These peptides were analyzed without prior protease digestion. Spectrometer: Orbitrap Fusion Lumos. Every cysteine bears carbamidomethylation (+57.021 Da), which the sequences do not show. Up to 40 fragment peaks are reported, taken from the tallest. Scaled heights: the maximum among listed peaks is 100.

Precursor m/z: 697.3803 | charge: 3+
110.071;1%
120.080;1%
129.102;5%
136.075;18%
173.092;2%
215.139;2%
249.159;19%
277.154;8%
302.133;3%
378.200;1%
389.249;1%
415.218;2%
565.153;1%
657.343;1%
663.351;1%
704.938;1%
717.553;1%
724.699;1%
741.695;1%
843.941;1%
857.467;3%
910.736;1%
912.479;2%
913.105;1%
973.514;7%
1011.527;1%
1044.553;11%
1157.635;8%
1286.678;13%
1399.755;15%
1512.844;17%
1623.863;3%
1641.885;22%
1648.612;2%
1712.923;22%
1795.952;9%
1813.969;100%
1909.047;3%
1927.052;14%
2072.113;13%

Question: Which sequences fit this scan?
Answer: YLTAEILELAGNAARDNKK [almost certain, 99%]

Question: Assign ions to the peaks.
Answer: y1-H2O = 129.102, imm(Y) = 136.075, int. TA = 173.092, int. LT = 215.139, a2 = 249.159, b2 = 277.154, int. TAE = 302.133, b3 = 378.200, y3 = 389.249, int. LTAE = 415.218, y9 = 973.514, y10 = 1044.553, y11 = 1157.635, y12 = 1286.678, y13 = 1399.755, y14 = 1512.844, y15-H2O = 1623.863, y15 = 1641.885, y16 = 1712.923, y17-H2O = 1795.952, y17 = 1813.969, y18-H2O = 1909.047, y18 = 1927.052

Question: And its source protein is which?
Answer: Histone H2A type 1-B/E (H2AC4, P04908, Homo sapiens), residues 58 to 76 (shared; other genes: 12).